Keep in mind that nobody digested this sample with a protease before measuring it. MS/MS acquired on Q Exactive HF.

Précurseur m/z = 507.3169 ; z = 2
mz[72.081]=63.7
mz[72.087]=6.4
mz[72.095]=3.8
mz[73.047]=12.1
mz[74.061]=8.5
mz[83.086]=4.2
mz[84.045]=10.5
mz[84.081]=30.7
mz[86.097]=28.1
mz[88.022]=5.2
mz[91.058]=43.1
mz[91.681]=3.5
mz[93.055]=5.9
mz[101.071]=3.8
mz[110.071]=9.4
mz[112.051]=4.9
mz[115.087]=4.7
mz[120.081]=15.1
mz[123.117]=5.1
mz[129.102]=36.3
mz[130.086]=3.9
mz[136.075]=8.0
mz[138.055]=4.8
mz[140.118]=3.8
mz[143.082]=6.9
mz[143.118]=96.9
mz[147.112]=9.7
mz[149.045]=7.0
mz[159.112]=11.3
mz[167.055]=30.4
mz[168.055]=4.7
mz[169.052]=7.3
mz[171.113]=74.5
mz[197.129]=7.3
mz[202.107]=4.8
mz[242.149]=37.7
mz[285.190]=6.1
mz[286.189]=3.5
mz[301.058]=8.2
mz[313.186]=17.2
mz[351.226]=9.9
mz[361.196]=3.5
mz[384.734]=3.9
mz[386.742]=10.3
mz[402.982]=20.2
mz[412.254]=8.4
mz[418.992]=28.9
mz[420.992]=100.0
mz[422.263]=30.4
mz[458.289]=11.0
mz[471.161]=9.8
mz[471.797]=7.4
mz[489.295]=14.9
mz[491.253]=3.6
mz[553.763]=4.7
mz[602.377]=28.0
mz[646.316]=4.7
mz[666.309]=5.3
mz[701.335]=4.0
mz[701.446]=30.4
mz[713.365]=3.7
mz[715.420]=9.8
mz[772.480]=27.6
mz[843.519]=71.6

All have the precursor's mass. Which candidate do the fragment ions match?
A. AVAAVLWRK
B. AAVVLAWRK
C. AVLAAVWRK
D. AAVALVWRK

Option A.

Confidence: 99%
Annotated peaks: {"y1": 147.112, "y3": 489.295, "y4": 602.377, "y5": 701.446, "y5++": 351.226, "y6": 772.480, "y6++": 386.742, "y7": 843.519, "y7++": 422.263, "y8++": 471.797, "b2": 171.113, "b3": 242.149, "b4": 313.186, "b5": 412.254, "y1-H2O": 129.102, "y1-NH3": 130.086, "y2-NH3": 286.189, "a2": 143.118, "a4": 285.190, "internal AA-CO": 115.087, "internal AA": 143.082, "imm. V": 72.081, "imm. K-NH3": 84.081, "imm. L/I": 86.097}